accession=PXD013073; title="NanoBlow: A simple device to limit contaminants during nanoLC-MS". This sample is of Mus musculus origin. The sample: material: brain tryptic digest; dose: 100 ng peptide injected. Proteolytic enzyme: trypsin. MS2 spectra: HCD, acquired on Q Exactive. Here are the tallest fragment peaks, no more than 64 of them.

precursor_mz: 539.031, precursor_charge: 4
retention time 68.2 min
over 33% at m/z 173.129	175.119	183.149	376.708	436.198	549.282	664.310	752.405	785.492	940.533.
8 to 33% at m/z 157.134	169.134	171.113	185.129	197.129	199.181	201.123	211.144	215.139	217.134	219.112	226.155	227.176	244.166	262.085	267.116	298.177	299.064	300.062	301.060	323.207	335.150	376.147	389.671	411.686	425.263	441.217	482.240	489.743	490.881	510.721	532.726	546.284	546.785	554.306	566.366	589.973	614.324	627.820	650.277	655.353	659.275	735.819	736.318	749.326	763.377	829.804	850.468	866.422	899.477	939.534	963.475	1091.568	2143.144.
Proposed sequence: NKDHPAFAPLYFPTELHR
Confidence: firm
Mods: none
Theoretical neutral mass: 2152.0854 Da
Explained intensity: 24%
Bond coverage: 9 of 17
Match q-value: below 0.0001
Protein match: Heme oxygenase 2 (Hmox2, O70252)
Ion assignments: {"752.405": "y6", "175.119": "y1", "376.708": "y6++", "655.353": "y5", "489.743": "b9++", "546.785": "b10++ 13C", "627.820": "b11++", "546.284": "b10++", "554.306": "y4", "1091.568": "b10", "425.263": "y3", "899.477": "y7", "441.217": "b8++"}